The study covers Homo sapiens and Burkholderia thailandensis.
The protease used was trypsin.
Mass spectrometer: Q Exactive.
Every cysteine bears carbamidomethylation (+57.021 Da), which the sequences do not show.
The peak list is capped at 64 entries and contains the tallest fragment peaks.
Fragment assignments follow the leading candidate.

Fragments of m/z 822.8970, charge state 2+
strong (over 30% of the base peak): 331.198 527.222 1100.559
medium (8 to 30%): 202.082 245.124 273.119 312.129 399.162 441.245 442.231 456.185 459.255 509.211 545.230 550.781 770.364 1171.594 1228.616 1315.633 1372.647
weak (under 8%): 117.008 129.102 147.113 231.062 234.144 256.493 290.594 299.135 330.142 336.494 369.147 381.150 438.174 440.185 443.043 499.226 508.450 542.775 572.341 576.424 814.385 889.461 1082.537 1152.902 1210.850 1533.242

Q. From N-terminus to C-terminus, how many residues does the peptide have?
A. Residue count: 18.

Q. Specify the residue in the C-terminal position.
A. Lysine, symbol K.

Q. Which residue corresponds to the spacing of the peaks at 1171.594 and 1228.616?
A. The difference is 57.022, which corresponds to glycine (G), residue mass 57.021.

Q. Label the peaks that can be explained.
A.
| m/z | ion |
|---|---|
| 129.102 | y1-18 |
| 147.113 | y1 |
| 202.082 | b3 |
| 234.144 | y2 |
| 245.124 | a4 |
| 273.119 | b4 |
| 299.135 | internal PNS |
| 312.129 | b5-18 |
| 330.142 | b5 |
| 331.198 | y3 |
| 399.162 | b6-18 |
| 441.245 | y4-18 |
| 442.231 | y4-17 |
| 456.185 | b7-18 |
| 459.255 | y4 |
| 527.222 | b8-18 |
| 545.230 | b8 |
| 550.781 | y10^2+ |
| 572.341 | y5 |
| 770.364 | y17-18^2+ |
| 814.385 | p-17^2+ |
| 889.461 | y8 |
| 1082.537 | y10-18 |
| 1100.559 | y10 |
| 1171.594 | y11 |
| 1228.616 | y12 |
| 1315.633 | y13 |

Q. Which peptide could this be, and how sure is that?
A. SGGAGSGAPNSTEIQPSK
How sure: 0.99

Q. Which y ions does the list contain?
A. y1, y2, y3, y4, y5, y8, y10, y11, y12 and y13.